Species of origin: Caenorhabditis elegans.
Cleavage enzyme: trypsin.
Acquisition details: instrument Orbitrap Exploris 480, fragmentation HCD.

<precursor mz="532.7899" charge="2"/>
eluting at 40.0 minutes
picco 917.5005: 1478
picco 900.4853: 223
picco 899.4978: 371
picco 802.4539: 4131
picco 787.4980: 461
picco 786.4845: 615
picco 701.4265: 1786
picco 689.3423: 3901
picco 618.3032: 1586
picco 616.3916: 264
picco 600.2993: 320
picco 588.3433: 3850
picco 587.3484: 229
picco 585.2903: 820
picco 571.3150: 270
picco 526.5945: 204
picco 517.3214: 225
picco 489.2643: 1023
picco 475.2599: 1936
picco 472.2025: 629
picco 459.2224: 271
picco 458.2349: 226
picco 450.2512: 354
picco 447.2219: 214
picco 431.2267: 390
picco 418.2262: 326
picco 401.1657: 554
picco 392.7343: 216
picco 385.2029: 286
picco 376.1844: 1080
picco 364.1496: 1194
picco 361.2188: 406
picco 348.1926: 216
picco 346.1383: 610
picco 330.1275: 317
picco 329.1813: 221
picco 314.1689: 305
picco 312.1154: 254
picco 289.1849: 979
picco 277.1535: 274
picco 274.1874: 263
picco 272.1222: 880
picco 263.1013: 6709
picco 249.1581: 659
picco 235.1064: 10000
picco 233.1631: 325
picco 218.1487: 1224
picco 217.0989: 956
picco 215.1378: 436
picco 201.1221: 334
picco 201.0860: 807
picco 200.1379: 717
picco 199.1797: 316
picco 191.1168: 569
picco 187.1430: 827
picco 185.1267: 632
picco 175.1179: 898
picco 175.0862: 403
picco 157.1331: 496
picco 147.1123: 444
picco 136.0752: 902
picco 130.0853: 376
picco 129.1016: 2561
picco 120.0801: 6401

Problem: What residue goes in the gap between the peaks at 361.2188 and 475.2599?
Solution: Delta = 114.0411; match: asparagine (N) (residue mass 114.0429).

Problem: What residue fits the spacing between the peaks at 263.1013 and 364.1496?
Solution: Between the peaks lies a gap of 101.0483, matching threonine (T), for which the residue mass is 101.0477.

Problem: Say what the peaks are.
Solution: 175.1179 -> y1+ +R; 274.1874 -> y2+ +V; 361.2188 -> y3+ +S; 475.2599 -> y4+ +N; 588.3433 -> y5+ +L; 701.4265 -> y6+ +L; 917.5005 -> y8+ +DT; 263.1013 -> b2+ +FD; 364.1496 -> b3+ +T; 458.2349 -> y4-NH3+; 571.3150 -> y5-NH3+; 392.7343 -> y7-H2O++; 899.4978 -> y8-H2O+; 450.2512 -> y8-H2O++; 346.1383 -> b3-H2O+; 459.2224 -> b4-H2O+; 235.1064 -> a2+; 187.1430 -> internal TL-CO; 215.1378 -> internal TL; 120.0801 -> immonium F

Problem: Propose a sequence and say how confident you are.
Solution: FDTLLNSVR
Assignment confidence: 99%

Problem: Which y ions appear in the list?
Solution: y1, y2, y3, y4, y5, y6 and y8.